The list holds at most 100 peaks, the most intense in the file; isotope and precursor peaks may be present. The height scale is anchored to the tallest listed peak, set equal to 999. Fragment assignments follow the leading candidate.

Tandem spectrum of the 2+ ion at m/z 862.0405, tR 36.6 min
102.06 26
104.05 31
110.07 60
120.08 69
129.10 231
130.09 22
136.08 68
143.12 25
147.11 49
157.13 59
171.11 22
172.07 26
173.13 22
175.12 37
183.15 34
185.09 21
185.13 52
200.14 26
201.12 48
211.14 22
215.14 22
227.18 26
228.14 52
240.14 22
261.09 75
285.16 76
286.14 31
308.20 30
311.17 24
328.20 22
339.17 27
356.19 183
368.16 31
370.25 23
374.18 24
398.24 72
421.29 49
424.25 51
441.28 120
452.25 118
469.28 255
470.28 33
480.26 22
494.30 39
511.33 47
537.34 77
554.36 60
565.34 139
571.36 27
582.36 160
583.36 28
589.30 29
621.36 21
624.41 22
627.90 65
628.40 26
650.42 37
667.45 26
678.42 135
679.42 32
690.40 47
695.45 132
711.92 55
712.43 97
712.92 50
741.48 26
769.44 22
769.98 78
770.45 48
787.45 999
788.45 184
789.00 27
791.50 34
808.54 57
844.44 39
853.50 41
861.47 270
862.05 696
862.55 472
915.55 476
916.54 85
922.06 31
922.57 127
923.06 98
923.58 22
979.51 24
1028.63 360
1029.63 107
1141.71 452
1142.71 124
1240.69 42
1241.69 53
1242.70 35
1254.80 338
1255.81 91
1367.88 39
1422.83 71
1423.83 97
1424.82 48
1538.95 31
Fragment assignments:
  787.45 y7
  915.55 y8
  1141.71 y10
  1028.63 y9
  1254.80 y11
  469.28 b5
  788.45 y7 M+1
  356.19 b4
  582.36 b6
  565.34 b6-NH3
  678.42 b7-NH3
  695.45 b7
  1142.71 y10 M+1
  441.28 a5
  452.25 b5-NH3
  1029.63 y9 M+1
  1255.81 y11 M+1
  916.54 y8 M+1
  769.98 y14++
  285.16 internal IGN
  398.24 internal IGNI
  120.08 immonium F
  627.90 y11++
  554.36 a6
  157.13 a2
  808.54 b8
  185.13 b2
  228.14 internal NI
  690.40 y6
  1367.88 y12
  183.15 internal PI-CO
  791.50 b8-NH3
  470.28 b5 M+1
  1538.95 y14
  308.20 internal PPI
  583.36 b6 M+1
  571.36 y10++
  339.17 b4-NH3
  628.40 y11++ M+1
  172.07 internal GN
  200.14 internal NI-CO
  667.45 a7
  227.18 internal II
  143.12 internal IG-CO
  215.14 internal IT
  171.11 internal IG
  480.26 y4
  769.44 y7-H2O
  328.20 a4
  211.14 internal PI
Top hit: AIGNIILIKPPITGRF, 99%
Error: +6.3 ppm | Bonds covered: 9 of 15 | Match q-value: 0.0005 | Organism: Methanococcus maripaludis | Precursor neutral mass: 1722.066 Da | Order taken from the database: A1-I2, G3-N4, P11-I12, T13-F16

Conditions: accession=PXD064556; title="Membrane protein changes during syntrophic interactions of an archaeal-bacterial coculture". Organisms in this study: Nitratidesulfovibrio vulgaris str. Hildenborough and Methanococcus maripaludis S2. Conditions of this sample: treatment: monoculture; material: whole cells; medium: CCMA medium, anaerobic, 37 °C; time: stationary phase. Digestion enzyme: trypsin. Mass spectrometer: Orbitrap Exploris 480. Fragmentation method: HCD.